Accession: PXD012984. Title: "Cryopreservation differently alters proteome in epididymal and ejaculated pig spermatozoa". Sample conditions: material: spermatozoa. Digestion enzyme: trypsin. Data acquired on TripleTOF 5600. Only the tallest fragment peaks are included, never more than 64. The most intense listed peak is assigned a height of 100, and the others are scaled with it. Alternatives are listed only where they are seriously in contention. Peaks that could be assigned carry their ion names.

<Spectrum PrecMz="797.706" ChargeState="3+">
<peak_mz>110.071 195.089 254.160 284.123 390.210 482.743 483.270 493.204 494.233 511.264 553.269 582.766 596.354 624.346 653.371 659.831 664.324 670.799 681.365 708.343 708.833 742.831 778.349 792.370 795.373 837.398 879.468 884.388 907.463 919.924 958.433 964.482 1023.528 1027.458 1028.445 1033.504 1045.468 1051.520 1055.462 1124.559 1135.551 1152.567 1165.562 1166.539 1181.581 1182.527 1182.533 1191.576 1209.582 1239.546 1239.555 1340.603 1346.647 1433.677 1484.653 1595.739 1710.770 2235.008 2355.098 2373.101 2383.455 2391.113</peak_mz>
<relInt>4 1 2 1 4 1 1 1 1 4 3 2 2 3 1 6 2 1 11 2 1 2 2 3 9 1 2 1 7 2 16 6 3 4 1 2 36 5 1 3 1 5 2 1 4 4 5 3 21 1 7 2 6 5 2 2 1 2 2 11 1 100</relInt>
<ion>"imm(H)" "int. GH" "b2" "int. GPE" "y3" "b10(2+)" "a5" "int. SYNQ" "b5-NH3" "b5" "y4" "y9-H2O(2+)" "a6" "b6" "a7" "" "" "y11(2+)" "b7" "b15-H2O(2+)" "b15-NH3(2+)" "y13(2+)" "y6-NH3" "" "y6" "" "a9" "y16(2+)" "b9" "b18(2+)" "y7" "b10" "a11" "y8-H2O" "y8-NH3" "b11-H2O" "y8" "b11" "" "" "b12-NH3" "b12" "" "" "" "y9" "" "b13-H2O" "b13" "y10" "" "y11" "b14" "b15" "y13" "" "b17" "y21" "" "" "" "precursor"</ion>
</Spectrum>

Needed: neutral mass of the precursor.
Computed: 2390.096 Da. Method: (m/z − 1.00728) × 3.

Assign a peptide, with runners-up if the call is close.
RPGAELGPEGSTGHSYNQYSQR 99%